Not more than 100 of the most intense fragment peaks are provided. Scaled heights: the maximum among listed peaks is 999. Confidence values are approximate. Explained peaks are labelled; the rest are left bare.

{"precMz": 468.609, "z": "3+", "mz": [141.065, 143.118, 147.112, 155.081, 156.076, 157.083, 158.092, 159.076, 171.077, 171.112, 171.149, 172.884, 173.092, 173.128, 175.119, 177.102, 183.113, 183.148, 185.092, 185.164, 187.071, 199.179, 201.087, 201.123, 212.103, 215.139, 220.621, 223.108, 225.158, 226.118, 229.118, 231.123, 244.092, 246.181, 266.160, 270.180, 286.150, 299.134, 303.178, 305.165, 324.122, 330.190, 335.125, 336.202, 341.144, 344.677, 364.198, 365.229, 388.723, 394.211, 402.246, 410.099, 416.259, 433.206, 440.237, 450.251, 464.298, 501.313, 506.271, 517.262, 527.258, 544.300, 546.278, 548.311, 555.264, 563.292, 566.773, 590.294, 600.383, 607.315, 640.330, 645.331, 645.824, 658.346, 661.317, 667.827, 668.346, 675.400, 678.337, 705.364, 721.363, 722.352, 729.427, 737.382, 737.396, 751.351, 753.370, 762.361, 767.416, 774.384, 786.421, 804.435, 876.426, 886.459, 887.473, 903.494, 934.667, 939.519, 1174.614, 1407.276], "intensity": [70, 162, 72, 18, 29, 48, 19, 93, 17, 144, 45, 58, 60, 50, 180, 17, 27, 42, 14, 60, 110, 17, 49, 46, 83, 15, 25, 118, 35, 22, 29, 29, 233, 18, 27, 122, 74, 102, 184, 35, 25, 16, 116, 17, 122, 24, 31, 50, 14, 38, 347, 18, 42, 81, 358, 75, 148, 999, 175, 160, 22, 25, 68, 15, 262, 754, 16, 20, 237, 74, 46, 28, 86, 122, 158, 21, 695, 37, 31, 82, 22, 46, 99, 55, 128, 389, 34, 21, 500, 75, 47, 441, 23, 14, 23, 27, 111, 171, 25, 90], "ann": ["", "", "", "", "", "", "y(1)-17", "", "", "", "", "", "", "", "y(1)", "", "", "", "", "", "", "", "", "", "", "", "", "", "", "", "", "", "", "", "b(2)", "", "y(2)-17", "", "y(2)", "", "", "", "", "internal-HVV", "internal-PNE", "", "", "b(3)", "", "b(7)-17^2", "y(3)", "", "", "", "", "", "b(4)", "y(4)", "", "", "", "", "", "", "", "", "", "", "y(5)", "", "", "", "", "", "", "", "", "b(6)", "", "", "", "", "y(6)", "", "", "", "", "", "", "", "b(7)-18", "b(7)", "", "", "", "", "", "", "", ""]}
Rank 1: KHVVPNEVVVQR
Conf.: very strong, 99%
Not ruled out: nothing close
Chemical formula: C62H106N20O17 | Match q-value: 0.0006 | Neutral mass: 1402.805 Da | Termini: one end was not made by the enzyme | Residues the ladder does not order: K1-H2, P5-N6

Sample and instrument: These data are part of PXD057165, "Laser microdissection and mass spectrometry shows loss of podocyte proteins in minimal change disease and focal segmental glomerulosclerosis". Taxonomy: Homo sapiens. Experimental condition: material: kidney glomeruli (laser-microdissected, FFPE biopsy); clinical group: control (time zero kidney transplant). Proteins were subjected to digestion with trypsin. Source instrument: Q Exactive.